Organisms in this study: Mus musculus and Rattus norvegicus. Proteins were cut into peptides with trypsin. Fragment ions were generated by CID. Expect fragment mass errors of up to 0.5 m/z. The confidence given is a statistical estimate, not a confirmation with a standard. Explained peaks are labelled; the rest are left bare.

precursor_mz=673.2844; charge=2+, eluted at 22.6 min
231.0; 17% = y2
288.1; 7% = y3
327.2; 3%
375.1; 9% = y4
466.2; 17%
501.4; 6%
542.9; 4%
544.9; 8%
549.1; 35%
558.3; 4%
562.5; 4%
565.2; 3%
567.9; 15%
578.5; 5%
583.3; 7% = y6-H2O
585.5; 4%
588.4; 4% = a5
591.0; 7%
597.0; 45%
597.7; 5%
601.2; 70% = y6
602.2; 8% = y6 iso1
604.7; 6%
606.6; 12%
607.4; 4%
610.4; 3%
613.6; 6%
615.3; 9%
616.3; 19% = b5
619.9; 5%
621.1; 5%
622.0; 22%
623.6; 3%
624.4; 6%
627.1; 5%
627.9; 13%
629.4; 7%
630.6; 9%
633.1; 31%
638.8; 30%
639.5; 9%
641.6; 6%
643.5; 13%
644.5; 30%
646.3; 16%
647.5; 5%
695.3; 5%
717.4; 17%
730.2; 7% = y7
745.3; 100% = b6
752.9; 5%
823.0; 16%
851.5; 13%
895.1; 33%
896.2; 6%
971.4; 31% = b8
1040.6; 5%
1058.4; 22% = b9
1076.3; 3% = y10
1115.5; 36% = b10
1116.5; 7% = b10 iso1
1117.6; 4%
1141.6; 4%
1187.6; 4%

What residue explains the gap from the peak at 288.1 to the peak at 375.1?
Observed difference: 87.0. Matching residue: serine (S). Residue mass: 87.0.

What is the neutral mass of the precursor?
First m/z − 1.00728, then × 2: 1344.554 Da.

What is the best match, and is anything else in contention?
  LRDAC[Carbamidomethyl]EPESGPD (prob. 99%)